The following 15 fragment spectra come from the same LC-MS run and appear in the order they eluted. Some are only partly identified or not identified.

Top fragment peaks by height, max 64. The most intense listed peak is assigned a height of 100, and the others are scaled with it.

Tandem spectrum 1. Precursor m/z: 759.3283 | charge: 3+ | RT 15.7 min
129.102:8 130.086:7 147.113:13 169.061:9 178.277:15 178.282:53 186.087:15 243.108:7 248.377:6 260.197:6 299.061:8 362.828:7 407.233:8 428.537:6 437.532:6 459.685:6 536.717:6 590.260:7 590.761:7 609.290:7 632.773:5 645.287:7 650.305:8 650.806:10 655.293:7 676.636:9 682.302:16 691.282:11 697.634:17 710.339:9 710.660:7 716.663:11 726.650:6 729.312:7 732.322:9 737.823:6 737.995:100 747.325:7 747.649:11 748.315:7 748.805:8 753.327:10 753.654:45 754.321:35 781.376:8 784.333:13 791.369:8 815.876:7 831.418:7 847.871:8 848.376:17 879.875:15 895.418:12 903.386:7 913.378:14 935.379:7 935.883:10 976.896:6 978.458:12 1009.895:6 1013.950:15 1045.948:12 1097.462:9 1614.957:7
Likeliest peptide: GQGFQHEEPSHM[+15.9949]NATSDM[+15.9949]LK
Match confidence: 99%
PTMs: oxidation on M12 and oxidation on M18
Theoretical neutral mass: 2274.9634 Da
Intensity explained: 63%
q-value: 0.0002
Protein: Regulatory protein RapG (rapG, O32294)
Protein positions: 68-87
Precursor neutral mass: 2274.963 Da
Fragment matches: y1 147.113 | y2 260.197 | y3 407.233 | y5 609.290 | y6 710.339 | y7 781.376 | y8 895.418 | y10^2+ 590.260 | y12^2+ 682.302 | y15^2+ 879.875 | y18^2+ 1045.948 | y18^3+ 697.634 | b2 186.087 | b3 243.108 | b6 655.293 | b7 784.333 | b8 913.378 | b10 1097.462 | b12^2+ 691.282 | b17^2+ 935.379 | y1-H2O 129.102 | y1-NH3 130.086 | y8-CH4SO 831.418 | y9-CH4SO 978.458 | y12-CH4SO^2+ 650.305 | y13-H2O^2+ 737.823 | y15-CH4SO^2+ 847.871 | y18-CH4SO^2+ 1013.950 | b2-NH3 169.061 | precursor-CH4SO^3+ 737.995 | precursor-H2O^3+ 753.327 | precursor-NH3^3+ 753.654 | y10^2+ M+1 590.761 | y12-CH4SO^2+ M+1 650.806 | y15-CH4SO^2+ M+1 848.376 | b17^2+ M+1 935.883

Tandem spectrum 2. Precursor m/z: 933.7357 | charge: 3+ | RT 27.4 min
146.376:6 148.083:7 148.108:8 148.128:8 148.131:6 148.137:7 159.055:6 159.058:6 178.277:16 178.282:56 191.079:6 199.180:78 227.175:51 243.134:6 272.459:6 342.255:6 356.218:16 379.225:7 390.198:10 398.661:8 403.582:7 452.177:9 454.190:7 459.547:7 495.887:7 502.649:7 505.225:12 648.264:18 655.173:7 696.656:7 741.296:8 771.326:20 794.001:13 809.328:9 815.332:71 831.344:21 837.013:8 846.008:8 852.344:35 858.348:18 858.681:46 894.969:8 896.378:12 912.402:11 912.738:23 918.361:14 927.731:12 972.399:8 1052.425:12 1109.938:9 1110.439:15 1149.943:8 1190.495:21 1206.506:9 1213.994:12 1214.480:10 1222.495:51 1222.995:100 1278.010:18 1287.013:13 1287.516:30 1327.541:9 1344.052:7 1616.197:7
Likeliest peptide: IIEPQDYDKTDADDYVM[+15.9949]HEDNEK
Match confidence: 90%
PTMs: oxidation on M17
Theoretical neutral mass: 2798.1865 Da
Intensity explained: 63%
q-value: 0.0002
Protein: Uncharacterized protein YvbH (yvbH, O32245)
Protein positions: 18-40
Precursor neutral mass: 2798.185 Da
Fragment matches: y3 390.198 | y4 505.225 | y6 771.326 | y7 918.361 | y10^2+ 648.264 | y12^2+ 741.296 | y17^2+ 1052.425 | y18^2+ 1109.938 | y20^2+ 1222.495 | y20^3+ 815.332 | y21^2+ 1287.013 | y21^3+ 858.348 | b2 227.175 | b3 356.218 | y20-CH4SO^2+ 1190.495 | y21-H2O^2+ 1278.010 | a2 199.180 | precursor-CH4SO^3+ 912.402 | precursor-H2O^3+ 927.731 | y21^3+ M+1 858.681 | precursor-CH4SO^3+ M+1 912.738 | y18^2+ M+1 1110.439 | y20^2+ M+1 1222.995 | y21^2+ M+1 1287.516

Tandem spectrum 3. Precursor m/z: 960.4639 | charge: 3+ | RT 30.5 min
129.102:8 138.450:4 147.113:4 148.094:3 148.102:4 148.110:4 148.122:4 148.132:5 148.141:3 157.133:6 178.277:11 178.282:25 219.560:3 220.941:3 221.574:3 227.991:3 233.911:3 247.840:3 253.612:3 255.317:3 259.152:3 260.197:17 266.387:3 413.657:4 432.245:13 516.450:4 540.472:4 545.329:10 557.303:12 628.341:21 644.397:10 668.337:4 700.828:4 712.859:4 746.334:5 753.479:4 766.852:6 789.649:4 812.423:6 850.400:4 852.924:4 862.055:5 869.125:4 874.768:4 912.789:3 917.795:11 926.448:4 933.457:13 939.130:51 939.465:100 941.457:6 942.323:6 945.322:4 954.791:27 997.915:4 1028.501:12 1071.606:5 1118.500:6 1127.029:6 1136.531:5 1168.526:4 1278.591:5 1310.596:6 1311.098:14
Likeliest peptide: RSEIAAPSSEM[+15.9949]KNDEM[+15.9949]EGQIVIGDLK
Match confidence: 99%
PTMs: oxidation on M11 and oxidation on M16
Theoretical neutral mass: 2878.3688 Da
Intensity explained: 61%
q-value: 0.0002
Protein: Alkaline phosphatase synthesis transcriptional regulatory protein PhoP (phoP, P13792)
Protein positions: 120-145
Precursor neutral mass: 2878.370 Da
Fragment matches: y1 147.113 | y2 260.197 | y4 432.245 | y5 545.329 | y6 644.397 | y10 1071.606 | y15^2+ 852.924 | y16^2+ 926.448 | b5 557.303 | b6 628.341 | b8 812.423 | b10 1028.501 | b14^2+ 766.852 | b20^2+ 1118.500 | b24^2+ 1310.596 | y1-H2O 129.102 | b13-NH3^2+ 700.828 | precursor-CH4SO^3+ 939.130 | precursor-NH3^3+ 954.791 | precursor-CH4SO^3+ M+1 939.465 | b24^2+ M+1 1311.098

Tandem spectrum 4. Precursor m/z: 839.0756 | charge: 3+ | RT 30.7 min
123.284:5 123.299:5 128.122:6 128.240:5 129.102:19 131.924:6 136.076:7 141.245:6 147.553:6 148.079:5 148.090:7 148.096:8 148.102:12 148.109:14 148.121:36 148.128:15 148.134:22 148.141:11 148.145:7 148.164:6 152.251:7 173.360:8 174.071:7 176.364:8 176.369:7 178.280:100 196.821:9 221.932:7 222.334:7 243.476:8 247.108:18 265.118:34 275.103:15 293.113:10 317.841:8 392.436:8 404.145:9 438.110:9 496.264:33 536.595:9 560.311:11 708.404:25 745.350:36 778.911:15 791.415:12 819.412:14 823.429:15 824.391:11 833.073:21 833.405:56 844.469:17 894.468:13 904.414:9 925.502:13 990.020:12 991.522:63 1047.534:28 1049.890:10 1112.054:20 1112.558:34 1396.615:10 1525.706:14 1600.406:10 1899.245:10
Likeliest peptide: EYEDEYSGRAPVKPADGSILYR
Match confidence: 90%
PTMs: none
Theoretical neutral mass: 2514.2027 Da
Intensity explained: 43%
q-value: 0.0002
Protein: ATP-dependent helicase/nuclease subunit A (addA, P23478)
Protein positions: 1024-1045
Precursor neutral mass: 2514.205 Da
Fragment matches: y6 708.404 | y7 823.429 | y8 894.468 | y9 991.522 | y9^2+ 496.264 | y10^2+ 560.311 | y17^2+ 925.502 | y18^2+ 990.020 | y19^2+ 1047.534 | y20^2+ 1112.054 | b2 293.113 | b16^2+ 904.414 | b2-H2O 275.103 | b3-H2O 404.145 | a2 265.118 | precursor-H2O^3+ 833.073 | precursor-NH3^3+ 833.405 | immonium Y 136.076 | y20^2+ M+1 1112.558

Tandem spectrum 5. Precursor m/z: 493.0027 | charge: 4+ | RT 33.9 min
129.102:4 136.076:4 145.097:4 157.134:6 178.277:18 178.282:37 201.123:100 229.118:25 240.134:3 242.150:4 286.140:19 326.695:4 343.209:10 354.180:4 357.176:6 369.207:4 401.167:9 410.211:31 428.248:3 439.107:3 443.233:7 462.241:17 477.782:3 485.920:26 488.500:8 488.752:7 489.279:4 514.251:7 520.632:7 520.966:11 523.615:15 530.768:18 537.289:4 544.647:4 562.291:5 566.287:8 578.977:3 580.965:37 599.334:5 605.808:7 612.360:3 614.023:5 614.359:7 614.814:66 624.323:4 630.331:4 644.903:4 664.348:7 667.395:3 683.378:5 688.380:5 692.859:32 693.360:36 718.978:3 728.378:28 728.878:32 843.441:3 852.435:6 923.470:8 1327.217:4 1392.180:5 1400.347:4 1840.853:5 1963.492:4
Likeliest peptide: DLGDLAGVPAHADISGHPAR
Match confidence: 99%
PTMs: none
Theoretical neutral mass: 1967.9813 Da
Intensity explained: 75%
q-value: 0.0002
Protein: ATP-dependent helicase/nuclease subunit A (addA, P23478)
Protein positions: 929-948
Precursor neutral mass: 1967.982 Da
Fragment matches: y3 343.209 | y5 537.289 | y6 624.323 | y7^2+ 369.207 | y8 852.435 | y9 923.470 | y9^2+ 462.241 | y10^2+ 530.768 | y10^3+ 354.180 | y11^2+ 566.287 | y12^2+ 614.814 | y12^3+ 410.211 | y13^2+ 664.348 | y13^3+ 443.233 | y14^2+ 692.859 | y15^2+ 728.378 | y15^3+ 485.920 | y16^3+ 523.615 | y18^3+ 580.965 | b2 229.118 | b3 286.140 | b4 401.167 | b5 514.251 | y12-H2O^2+ 605.808 | a2 201.123 | precursor-H2O^4+ 488.500 | precursor-NH3^4+ 488.752 | int. LAG 242.150 | int. GDLA 357.176 | y14^2+ M+1 693.360 | y15^2+ M+1 728.878

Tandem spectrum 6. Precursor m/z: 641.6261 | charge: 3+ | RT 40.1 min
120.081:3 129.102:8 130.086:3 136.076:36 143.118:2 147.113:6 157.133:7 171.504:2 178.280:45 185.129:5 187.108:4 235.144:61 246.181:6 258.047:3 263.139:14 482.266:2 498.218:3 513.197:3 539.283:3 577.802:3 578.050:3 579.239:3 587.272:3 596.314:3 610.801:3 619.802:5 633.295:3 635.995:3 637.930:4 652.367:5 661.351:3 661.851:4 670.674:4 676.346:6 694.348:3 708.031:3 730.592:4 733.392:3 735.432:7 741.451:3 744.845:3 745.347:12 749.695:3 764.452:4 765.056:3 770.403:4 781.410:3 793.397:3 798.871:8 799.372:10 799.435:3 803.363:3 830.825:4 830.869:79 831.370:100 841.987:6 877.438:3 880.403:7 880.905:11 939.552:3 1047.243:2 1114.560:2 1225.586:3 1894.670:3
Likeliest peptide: YVGDYHQFM[+15.9949]EVYEVK
Match confidence: 90%
PTMs: oxidation on M9
Theoretical neutral mass: 1921.8557 Da
Intensity explained: 63%
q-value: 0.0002
Protein: Uncharacterized ABC transporter ATP-binding protein YfmM (yfmM, O34512)
Protein positions: 240-254
Precursor neutral mass: 1921.856 Da
Fragment matches: y1 147.113 | y2 246.181 | y11^2+ 744.845 | y13^2+ 830.869 | y14^2+ 880.403 | y14^3+ 587.272 | b2 263.139 | b9^2+ 579.239 | y1-H2O 129.102 | y1-NH3 130.086 | y13-CH4SO^2+ 798.871 | a2 235.144 | immonium F 120.081 | immonium Y 136.076 | y13-CH4SO^2+ M+1 799.372 | y13^2+ M+1 831.370 | y14^2+ M+1 880.905

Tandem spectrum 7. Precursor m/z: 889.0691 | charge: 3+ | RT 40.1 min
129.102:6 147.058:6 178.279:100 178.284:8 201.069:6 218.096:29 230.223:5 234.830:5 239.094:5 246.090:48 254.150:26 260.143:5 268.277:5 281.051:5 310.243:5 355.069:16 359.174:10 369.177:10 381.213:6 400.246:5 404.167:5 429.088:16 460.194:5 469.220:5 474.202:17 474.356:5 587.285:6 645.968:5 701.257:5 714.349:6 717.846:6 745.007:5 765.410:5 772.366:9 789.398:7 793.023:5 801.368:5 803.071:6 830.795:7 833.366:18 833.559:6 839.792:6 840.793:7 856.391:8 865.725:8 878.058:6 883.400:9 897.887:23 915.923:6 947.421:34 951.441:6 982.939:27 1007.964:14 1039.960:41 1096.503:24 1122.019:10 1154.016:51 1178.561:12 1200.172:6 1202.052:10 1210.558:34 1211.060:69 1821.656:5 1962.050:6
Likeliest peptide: AC[+71.0371]IDLNAVEYNRPM[+15.9949]EETM[+15.9949]TFSK
Match confidence: 90%
Protein: 5-dehydro-2-deoxygluconokinase (iolC, P42414)
Protein positions: 19-40
Precursor neutral mass: 2664.185 Da
Fragment matches: y3 381.213 | y13^2+ 833.366 | y14^2+ 897.887 | y15^2+ 947.421 | y16^2+ 982.939 | y17^2+ 1039.960 | y18^2+ 1096.503 | y19^2+ 1154.016 | y20^2+ 1210.558 | b2 246.090 | b3 359.174 | b4 474.202 | b5 587.285 | b7 772.366 | y1-H2O 129.102 | y13-CH4SO^2+ 801.368 | y17-CH4SO^2+ 1007.964 | y19-CH4SO^2+ 1122.019 | y20-CH4SO^2+ 1178.561 | y20-NH3^2+ 1202.052 | a2 218.096 | precursor-NH3^3+ 883.400 | y20^2+ M+1 1211.060

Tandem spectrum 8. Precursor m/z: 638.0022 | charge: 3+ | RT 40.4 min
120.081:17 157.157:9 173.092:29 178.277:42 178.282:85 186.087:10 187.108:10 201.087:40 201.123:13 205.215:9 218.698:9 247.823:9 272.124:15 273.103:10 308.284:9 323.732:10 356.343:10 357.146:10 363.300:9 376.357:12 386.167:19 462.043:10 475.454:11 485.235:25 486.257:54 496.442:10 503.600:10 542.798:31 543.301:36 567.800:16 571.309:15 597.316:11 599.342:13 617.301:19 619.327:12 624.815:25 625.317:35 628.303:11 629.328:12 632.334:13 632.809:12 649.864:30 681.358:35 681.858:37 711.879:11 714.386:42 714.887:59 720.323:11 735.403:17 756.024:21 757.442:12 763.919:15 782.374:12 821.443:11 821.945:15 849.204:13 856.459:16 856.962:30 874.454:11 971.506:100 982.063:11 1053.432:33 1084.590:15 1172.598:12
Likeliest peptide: AEANVETILPGYTHLQR
Match confidence: 99%
PTMs: none
Theoretical neutral mass: 1910.9850 Da
Intensity explained: 45%
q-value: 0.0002
Protein: Argininosuccinate lyase (argH, O34858)
Protein positions: 143-159
Precursor neutral mass: 1910.985 Da
Fragment matches: y7 874.454 | y8 971.506 | y8^2+ 486.257 | y9 1084.590 | y9^2+ 542.798 | y10^2+ 599.342 | y11^2+ 649.864 | y12^2+ 714.386 | y13^2+ 763.919 | y15^2+ 856.459 | y15^3+ 571.309 | b2 201.087 | b3 272.124 | b4 386.167 | b5 485.235 | a2 173.092 | y9^2+ M+1 543.301 | y12^2+ M+1 714.887 | y15^2+ M+1 856.962

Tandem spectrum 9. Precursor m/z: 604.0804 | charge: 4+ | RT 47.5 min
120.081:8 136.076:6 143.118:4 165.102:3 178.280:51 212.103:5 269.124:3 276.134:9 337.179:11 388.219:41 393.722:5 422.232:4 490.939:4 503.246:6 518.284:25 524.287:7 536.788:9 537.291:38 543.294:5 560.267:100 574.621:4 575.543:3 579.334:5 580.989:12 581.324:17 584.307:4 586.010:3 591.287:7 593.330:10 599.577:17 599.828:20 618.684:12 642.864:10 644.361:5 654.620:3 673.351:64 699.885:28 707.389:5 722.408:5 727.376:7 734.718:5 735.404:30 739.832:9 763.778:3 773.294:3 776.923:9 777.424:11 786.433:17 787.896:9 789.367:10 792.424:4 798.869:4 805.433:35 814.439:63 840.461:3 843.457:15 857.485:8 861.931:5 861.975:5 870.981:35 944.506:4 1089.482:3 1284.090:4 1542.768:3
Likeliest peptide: FQLAGHHPIALVGGATGLIGDPSGK
Match confidence: 99%
PTMs: none
Theoretical neutral mass: 2412.2914 Da
Intensity explained: 70%
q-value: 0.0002
Protein: Tyrosine--tRNA ligase 1 (tyrS1, P22326)
Protein positions: 59-83
Precursor neutral mass: 2412.292 Da
Fragment matches: y4 388.219 | y5 503.246 | y6 560.267 | y7 673.351 | y7^2+ 337.179 | y8 786.433 | y8^2+ 393.722 | y9 843.457 | y9^2+ 422.232 | y10 944.506 | b2 276.134 | b10^2+ 536.788 | b11^2+ 593.330 | b12^2+ 642.864 | b14^2+ 699.885 | b15^2+ 735.404 | b16^3+ 524.287 | b17^2+ 814.439 | b17^3+ 543.294 | b18^2+ 870.981 | b18^3+ 580.989 | b19^3+ 618.684 | b16-H2O^2+ 776.923 | b17-H2O^2+ 805.433 | b18-H2O^2+ 861.975 | precursor-H2O^4+ 599.577 | precursor-NH3^4+ 599.828 | immonium F 120.081 | b18^3+ M+1 581.324 | b16-H2O^2+ M+1 777.424

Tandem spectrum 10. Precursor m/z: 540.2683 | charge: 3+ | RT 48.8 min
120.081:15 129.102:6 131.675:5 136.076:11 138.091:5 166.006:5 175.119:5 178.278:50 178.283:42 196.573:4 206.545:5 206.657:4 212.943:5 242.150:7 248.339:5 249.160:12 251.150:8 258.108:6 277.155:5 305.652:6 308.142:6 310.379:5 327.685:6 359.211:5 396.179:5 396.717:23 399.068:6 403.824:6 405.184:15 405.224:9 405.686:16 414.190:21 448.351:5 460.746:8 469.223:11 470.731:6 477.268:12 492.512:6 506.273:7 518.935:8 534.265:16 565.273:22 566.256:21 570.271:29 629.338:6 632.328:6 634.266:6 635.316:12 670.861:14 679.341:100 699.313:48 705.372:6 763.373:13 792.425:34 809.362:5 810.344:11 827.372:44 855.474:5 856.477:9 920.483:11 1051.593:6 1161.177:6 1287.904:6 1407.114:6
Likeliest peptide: HLAEDLLQETFM[+15.9949]R
Match confidence: 99%
PTMs: oxidation on M12
Theoretical neutral mass: 1617.7821 Da
Intensity explained: 59%
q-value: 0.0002
Protein: ECF RNA polymerase sigma factor SigM (sigM, O07582)
Protein positions: 26-38
Precursor neutral mass: 1617.783 Da
Fragment matches: y1 175.119 | y3 469.223 | y4 570.271 | y5 699.313 | y6 827.372 | y6^2+ 414.190 | y7^2+ 470.731 | b2 251.150 | b5 566.256 | b6 679.341 | b7 792.425 | b7^2+ 396.717 | b8 920.483 | b8^2+ 460.746 | y3-CH4SO 405.224 | y4-CH4SO 506.273 | y5-CH4SO 635.316 | y6-CH4SO 763.373 | y6-H2O 809.362 | y6-NH3 810.344 | y6-H2O^2+ 405.184 | precursor-CH4SO^3+ 518.935 | precursor-H2O^3+ 534.265 | int. LQ 242.150 | int. QE 258.108 | immonium F 120.081

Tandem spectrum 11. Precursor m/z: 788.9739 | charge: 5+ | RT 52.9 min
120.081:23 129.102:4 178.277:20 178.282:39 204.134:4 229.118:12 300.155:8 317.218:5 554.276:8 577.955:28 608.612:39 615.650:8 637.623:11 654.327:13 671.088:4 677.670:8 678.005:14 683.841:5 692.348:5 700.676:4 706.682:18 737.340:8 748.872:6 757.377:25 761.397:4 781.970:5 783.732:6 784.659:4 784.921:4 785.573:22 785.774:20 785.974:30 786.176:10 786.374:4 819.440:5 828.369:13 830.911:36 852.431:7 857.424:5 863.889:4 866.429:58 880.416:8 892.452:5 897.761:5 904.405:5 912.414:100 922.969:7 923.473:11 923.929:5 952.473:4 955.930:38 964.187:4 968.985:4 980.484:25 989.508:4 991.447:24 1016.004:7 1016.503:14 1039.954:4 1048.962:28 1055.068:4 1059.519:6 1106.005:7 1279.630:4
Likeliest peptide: GAQTASHM[+15.9949]IKPDLFFALDASPANDM[+15.9949]SGDKNEFGQLGK
Match confidence: 90%
PTMs: oxidation on M8 and oxidation on M25
Theoretical neutral mass: 3939.8408 Da
Intensity explained: 81%
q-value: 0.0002
Protein: Putative aminopeptidase YtoP (ytoP, O34924)
Protein positions: 218-254
Precursor neutral mass: 3939.833 Da
Fragment matches: y2 204.134 | y3 317.218 | y8 892.452 | y12 1279.630 | y15^2+ 828.369 | y16^2+ 863.889 | y17^2+ 912.414 | y17^3+ 608.612 | y18^2+ 955.930 | y18^3+ 637.623 | y19^2+ 991.447 | y20^2+ 1048.962 | y21^3+ 737.340 | b13^2+ 683.841 | b14^2+ 757.377 | b15^2+ 830.911 | b15^3+ 554.276 | b16^2+ 866.429 | b16^3+ 577.955 | b17^2+ 922.969 | b17^3+ 615.650 | b18^2+ 980.484 | b19^2+ 1016.004 | b19^3+ 677.670 | b20^2+ 1059.519 | b20^3+ 706.682 | y1-H2O 129.102 | y17-CH4SO^2+ 880.416 | y18-CH4SO^2+ 923.929 | y20-H2O^2+ 1039.954 | b16-H2O^2+ 857.424 | precursor-NH3^5+ 785.573 | int. DL 229.118 | int. ALD 300.155 | immonium F 120.081 | b19^3+ M+1 678.005 | precursor-NH3^5+ M+1 785.774 | precursor-NH3^5+ M+2 785.974 | precursor-NH3^5+ M+3 786.176 | b17^2+ M+1 923.473 | b19^2+ M+1 1016.503

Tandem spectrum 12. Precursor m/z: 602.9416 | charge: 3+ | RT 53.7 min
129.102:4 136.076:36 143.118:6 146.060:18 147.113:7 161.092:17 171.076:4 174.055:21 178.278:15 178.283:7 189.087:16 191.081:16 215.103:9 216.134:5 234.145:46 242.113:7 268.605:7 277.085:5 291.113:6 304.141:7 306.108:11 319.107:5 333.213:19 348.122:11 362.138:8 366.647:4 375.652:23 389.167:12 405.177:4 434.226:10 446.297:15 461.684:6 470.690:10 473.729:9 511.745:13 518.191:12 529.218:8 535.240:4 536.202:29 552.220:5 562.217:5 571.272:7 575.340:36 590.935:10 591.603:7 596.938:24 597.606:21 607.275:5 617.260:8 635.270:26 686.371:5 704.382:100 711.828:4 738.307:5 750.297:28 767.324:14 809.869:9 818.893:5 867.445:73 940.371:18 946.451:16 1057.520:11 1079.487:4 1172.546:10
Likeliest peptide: MIYSSENDYSILEDK
Match confidence: 60%
Alternatives: something unlisted [40%]
Precursor neutral mass: 1805.803 Da
Fragment matches: y1 147.113 | y6 704.382 | y7 867.445 | y7^2+ 434.226 | b8 940.371 | y1-H2O 129.102 | y6-H2O 686.371 | y9-NH3 1079.487 | precursor-H2O^3+ 596.938 | immonium Y 136.076

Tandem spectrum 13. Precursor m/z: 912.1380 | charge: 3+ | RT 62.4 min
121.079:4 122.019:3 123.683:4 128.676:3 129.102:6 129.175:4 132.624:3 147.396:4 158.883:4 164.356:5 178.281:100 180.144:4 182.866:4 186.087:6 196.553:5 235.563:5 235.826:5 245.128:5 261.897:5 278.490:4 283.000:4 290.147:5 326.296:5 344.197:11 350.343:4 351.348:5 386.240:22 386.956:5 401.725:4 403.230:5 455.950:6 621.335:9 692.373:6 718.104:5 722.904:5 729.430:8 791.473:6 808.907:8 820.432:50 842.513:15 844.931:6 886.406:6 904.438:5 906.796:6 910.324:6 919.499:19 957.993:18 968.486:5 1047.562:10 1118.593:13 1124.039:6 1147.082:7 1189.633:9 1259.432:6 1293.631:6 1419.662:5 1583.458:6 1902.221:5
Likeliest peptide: SGKIPFVISC[+71.0371]QGQEAAQVGAAFALDR
Match confidence: 90%
Protein: 2-oxoisovalerate dehydrogenase subunit alpha (bfmBAA, P37940)
Protein positions: 39-64
Precursor neutral mass: 2733.392 Da
Fragment matches: y2 290.147 | y3 403.230 | y5 621.335 | y6 692.373 | y8 820.432 | y9 919.499 | y10 1047.562 | y11 1118.593 | y12 1189.633 | b4 386.240 | b7 729.430 | b8 842.513 | b15^2+ 808.907 | b18^2+ 957.993 | int. PFV 344.197

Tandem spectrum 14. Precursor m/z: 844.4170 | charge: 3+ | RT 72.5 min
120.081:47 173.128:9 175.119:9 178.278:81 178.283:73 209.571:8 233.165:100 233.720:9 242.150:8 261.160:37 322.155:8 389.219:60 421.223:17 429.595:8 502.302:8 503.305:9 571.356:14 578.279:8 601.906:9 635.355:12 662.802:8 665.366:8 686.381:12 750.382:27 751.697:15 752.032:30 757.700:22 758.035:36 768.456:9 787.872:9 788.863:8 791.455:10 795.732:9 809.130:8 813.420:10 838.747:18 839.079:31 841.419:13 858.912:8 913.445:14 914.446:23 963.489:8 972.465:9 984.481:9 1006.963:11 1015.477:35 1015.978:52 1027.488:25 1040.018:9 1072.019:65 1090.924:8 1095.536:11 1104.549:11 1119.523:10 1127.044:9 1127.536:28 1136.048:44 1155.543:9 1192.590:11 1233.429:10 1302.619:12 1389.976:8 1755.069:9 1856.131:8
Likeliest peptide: FLQISDLHFQFQNYDTIVM[+15.9949]R
Match confidence: 98%
PTMs: oxidation on M19
Theoretical neutral mass: 2530.2315 Da
Intensity explained: 65%
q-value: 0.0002
Protein: Uncharacterized metallophosphoesterase-like protein YydB (yydB, Q45600)
Protein positions: 5-24
Precursor neutral mass: 2530.229 Da
Fragment matches: y1 175.119 | y2 322.155 | y3 421.223 | y5 635.355 | y6 750.382 | y7 913.445 | y8 1027.488 | y9 1155.543 | y9^2+ 578.279 | y10 1302.619 | y14^2+ 914.446 | y16^2+ 1015.477 | y17^2+ 1072.019 | y18^2+ 1136.048 | y18^3+ 757.700 | y19^2+ 1192.590 | b2 261.160 | b3 389.219 | b4 502.302 | y5-CH4SO 571.356 | y6-CH4SO 686.381 | y8-CH4SO 963.489 | y16-NH3^2+ 1006.963 | y17-CH4SO^2+ 1040.018 | y18-H2O^2+ 1127.044 | y18-NH3^2+ 1127.536 | a2 233.165 | precursor-NH3^3+ 838.747 | int. LQ 242.150 | immonium F 120.081 | y18^3+ M+1 758.035 | precursor-NH3^3+ M+1 839.079 | y16^2+ M+1 1015.978

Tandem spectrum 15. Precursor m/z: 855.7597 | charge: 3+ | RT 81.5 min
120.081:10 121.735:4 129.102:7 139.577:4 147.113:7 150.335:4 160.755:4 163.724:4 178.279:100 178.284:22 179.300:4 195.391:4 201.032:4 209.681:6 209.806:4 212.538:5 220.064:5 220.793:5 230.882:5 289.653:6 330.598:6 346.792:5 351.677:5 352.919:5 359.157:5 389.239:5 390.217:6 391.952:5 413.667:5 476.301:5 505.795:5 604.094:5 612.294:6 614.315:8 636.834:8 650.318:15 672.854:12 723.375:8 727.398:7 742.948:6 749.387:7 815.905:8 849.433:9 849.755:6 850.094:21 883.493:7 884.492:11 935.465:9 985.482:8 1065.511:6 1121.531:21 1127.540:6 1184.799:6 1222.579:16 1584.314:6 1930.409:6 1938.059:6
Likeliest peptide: LKNEEIGVGFNAATGEWVNM[+15.9949]IEK
Match confidence: 99%
PTMs: oxidation on M20
Theoretical neutral mass: 2564.2581 Da
Intensity explained: 29%
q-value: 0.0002
Protein: Chaperonin GroEL (groEL, P28598)
Protein positions: 466-488
Precursor neutral mass: 2564.257 Da
Fragment matches: y1 147.113 | y3 389.239 | y5 650.318 | y6 749.387 | y7 935.465 | y9 1121.531 | y10 1222.579 | b5 614.315 | b6 727.398 | b8 883.493 | b12^2+ 636.834 | b16^2+ 815.905 | y1-H2O 129.102 | precursor-H2O^3+ 849.755 | int. ATGE 359.157 | immonium F 120.081

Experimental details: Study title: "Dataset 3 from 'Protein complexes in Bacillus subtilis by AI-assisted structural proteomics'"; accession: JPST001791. Sample from Bacillus subtilis subsp. subtilis str. 168. In-cell crosslinking mass spectrometry with the cleavable crosslinker DSSO was used to map protein-protein interactions in Bacillus subtilis. For this dataset the soluble proteome of crosslinked cells was separated by protein size exclusion chromatography into pools, each digested, with crosslinked peptides enriched and fractionated by cation exchange and peptide size exclusion chromatography before LC-MS; results were used to validate AlphaFold-Multimer models. Cells crosslinked in suspension with DSSO, lysed; soluble proteome fractionated by protein SEC into pools; tryptic digestion; crosslinked peptides enriched by SCX and separated by peptide SEC; Orbitrap Fusion Lumos or Q Exactive HF LC-MS/MS. The sample: strain: 168; material: cells, soluble proteome; treatment: in-cell crosslinking with DSSO; extract: crosslinked peptides enriched by cation exchange and size exclusion chromatography. Proteins were proteolysed with trypsin. The spectra were recorded on Orbitrap Fusion Lumos.